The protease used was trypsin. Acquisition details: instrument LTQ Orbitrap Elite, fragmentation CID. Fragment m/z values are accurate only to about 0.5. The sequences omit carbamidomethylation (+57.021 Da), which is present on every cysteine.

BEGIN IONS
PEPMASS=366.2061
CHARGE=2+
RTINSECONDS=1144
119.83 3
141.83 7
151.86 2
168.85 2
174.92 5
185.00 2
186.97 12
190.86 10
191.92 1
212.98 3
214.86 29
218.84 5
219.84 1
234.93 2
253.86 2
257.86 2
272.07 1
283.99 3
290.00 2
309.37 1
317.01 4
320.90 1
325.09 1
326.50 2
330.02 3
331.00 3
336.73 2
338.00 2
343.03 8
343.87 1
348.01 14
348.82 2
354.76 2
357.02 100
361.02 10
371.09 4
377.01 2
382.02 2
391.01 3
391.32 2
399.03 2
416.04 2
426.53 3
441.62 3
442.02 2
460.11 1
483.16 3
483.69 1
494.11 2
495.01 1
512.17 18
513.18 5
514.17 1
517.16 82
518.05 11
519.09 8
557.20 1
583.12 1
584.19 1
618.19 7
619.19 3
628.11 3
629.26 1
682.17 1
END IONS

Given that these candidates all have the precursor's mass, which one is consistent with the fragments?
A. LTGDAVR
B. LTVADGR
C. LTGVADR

C = LTGVADR. Matched b and y ions per candidate: 8 for A, 6 for B and 12 for C.

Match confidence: near certain
Annotation: 174.92 [y1], 186.97 [a2], 214.86 [b2], 343.03 [y3-18], 357.02 [precursor-18^2+], 361.02 [y3], 371.09 [b4], 517.16 [y5], 518.05 [y5 isotope], 618.19 [y6], 619.19 [y6 isotope]